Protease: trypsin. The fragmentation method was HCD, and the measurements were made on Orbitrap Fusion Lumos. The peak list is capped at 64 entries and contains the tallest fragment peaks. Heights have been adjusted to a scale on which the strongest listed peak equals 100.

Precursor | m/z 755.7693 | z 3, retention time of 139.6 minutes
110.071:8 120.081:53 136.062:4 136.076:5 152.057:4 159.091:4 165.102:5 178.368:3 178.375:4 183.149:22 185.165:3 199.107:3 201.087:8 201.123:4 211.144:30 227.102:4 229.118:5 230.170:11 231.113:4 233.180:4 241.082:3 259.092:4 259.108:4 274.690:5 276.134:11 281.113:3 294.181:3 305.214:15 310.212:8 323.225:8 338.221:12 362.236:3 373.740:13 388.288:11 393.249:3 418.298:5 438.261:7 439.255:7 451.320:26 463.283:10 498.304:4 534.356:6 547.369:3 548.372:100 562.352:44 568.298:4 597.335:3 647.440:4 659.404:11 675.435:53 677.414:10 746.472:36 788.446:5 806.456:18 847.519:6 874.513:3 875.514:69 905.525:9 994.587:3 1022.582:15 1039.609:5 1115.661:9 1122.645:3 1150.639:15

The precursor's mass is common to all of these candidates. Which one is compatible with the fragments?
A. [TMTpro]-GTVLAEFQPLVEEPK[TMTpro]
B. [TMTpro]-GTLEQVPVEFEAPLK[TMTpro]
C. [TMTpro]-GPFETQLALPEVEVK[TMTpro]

A = [TMTpro]-GTVLAEFQPLVEEPK[TMTpro]. The matched b and y ions number 15 for A, 3 for B and 2 for C.

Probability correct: 0.99
Identified fragments:
* 451.320 = y1+
* 548.372 = y2+
* 274.690 = y2++
* 677.414 = y3+
* 806.456 = y4+
* 905.525 = y5+
* 1115.661 = y7+
* 362.236 = b1+
* 463.283 = b2+
* 562.352 = b3+
* 675.435 = b4+
* 746.472 = b5+
* 875.514 = b6+
* 1022.582 = b7+
* 1150.639 = b8+
* 659.404 = y3-H2O+
* 788.446 = y4-H2O+
* 534.356 = a3+
* 647.440 = a4+
* 847.519 = a6+
* 994.587 = a7+
* 1122.645 = a8+
* 183.149 = int PL-CO
* 199.107 = int EP-CO
* 201.087 = int AE
* 201.123 = int TV
* 211.144 = int PL
* 227.102 = int EP
* 229.118 = int VE
* 241.082 = int EE-H2O
* 259.092 = int EE
* 276.134 = int FQ
* 310.212 = int PLV
* 439.255 = int PLVE
* 568.298 = int PLVEE
* 120.081 = immonium F
* 305.214 = tag ion